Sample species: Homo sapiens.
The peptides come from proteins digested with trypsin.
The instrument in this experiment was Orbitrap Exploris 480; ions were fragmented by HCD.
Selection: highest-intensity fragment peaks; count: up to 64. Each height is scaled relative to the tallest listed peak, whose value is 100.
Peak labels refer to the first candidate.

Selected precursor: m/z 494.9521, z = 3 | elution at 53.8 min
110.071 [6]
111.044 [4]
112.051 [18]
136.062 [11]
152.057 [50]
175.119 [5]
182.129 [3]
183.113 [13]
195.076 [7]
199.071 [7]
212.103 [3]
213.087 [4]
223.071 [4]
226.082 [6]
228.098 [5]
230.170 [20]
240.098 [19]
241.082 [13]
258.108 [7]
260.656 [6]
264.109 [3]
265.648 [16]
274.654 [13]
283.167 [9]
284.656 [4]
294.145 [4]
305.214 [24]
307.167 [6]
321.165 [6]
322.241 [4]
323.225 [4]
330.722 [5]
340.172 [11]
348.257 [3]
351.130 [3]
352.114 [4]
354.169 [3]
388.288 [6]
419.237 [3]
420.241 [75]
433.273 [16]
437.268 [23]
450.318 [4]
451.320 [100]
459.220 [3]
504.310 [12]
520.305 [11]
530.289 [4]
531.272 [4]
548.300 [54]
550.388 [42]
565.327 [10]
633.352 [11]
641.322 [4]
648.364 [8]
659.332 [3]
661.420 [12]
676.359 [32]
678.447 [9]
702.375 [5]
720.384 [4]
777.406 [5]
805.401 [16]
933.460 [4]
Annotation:
| m/z | ion |
|---|---|
| 240.098 | QE-H2O internal |
| 258.108 | QE internal |
| 305.214 | tag ion |
| 420.241 | b1 |
| 451.320 | y1 |
| 520.305 | a2 |
| 530.289 | b2-H2O |
| 531.272 | b2-NH3 |
| 548.300 | b2 |
| 550.388 | y2 |
| 648.364 | a3 |
| 659.332 | b3-NH3 |
| 661.420 | y3-NH3 |
| 676.359 | b3 |
| 678.447 | y3 |
| 777.406 | a4 |
| 805.401 | b4 |
| 933.460 | b5 |
Candidates, best first:
#1 (+304.21)-DQQEQVK(+304.21) (prob. 0.99)
Formula: C51[13C]14H109N13[15N]4O21
Precursor mass error: +0.7 ppm
Explained intensity: 53%
Bonds covered: 6 of 6
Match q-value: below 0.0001